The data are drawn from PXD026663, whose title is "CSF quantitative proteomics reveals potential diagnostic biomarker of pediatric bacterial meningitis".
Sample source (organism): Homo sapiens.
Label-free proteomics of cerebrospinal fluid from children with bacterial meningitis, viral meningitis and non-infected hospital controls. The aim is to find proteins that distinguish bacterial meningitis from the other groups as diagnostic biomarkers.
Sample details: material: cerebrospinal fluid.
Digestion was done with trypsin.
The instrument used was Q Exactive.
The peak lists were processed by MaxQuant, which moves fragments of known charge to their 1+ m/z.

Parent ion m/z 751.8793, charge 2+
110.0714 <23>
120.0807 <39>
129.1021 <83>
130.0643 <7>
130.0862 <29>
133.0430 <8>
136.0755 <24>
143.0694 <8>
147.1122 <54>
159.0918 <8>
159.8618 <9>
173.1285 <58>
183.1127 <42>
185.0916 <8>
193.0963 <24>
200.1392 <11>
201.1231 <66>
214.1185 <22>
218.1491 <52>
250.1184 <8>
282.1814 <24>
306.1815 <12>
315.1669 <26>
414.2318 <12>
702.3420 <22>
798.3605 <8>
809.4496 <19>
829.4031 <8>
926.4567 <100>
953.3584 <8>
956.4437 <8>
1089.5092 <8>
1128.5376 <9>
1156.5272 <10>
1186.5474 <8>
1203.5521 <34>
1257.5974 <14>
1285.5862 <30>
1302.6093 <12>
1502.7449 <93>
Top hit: VTVNYPPYISEAK + a sodium ion in place of a proton (+21.982 Da) (site open) (very likely)
Neutral mass: 1501.744 Da
Interpreted peaks:
| m/z | ion |
|---|---|
| 926.4567 | y8+ |
| 1502.7449 | p+ |
| 129.1021 | y1-H2O+ |
| 201.1231 | b2+ |
| 173.1285 | a2+ |
| 147.1122 | y1+ |
| 218.1491 | y2+ |
| 183.1127 | b2-H2O+ |
| 1203.5521 | y10+ |
| 1285.5862 | b11+ |
| 130.0862 | y1-NH3+ |
| 315.1669 | internal TVN |
| 136.0755 | imm Y |
| 282.1814 | b3-H2O+ |
| 702.3420 | y12++ |
| 214.1185 | internal VN |
| 1302.6093 | y11+ |
| 414.2318 | b4+ |
| 200.1392 | y2-H2O+ |
| 829.4031 | y7+ |
| 1186.5474 | y10-NH3+ |
| 1089.5092 | y9+ |